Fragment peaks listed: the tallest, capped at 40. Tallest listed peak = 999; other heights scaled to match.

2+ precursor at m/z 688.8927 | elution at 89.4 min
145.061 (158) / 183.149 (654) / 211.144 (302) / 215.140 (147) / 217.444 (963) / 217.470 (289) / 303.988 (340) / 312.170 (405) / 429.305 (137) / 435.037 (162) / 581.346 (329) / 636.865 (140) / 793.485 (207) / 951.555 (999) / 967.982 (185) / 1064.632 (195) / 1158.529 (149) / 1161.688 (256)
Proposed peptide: SGAPISALYGLSLK
Est. probability: 90%
Modifications: none
Elemental formula: C63H105N15O19
Mass error: -0.2 ppm
Source protein: Dynactin subunit 4 (dctn4, Q561T8)
Position in protein: 200-213
Species: Danio rerio
Measured neutral mass: 1375.771 Da
Order taken from the database: S1-G2, S6-A7, L8-K14
Peak labels: 145.061 [b2] | 581.346 [y11++] | 636.865 [y13-NH3++] | 793.485 [y7] | 951.555 [y9] | 1064.632 [y10] | 1161.688 [y11]

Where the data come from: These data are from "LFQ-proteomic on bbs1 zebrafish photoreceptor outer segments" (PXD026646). Species of origin: Danio rerio. Sample details: material: photoreceptor outer segments (retina); genotype: wild type sibling; time: adult, 5 months; extract: sucrose gradient enriched outer segments. The digestion used trypsin. Instrument used: Q Exactive HF. Fragmentation used: HCD.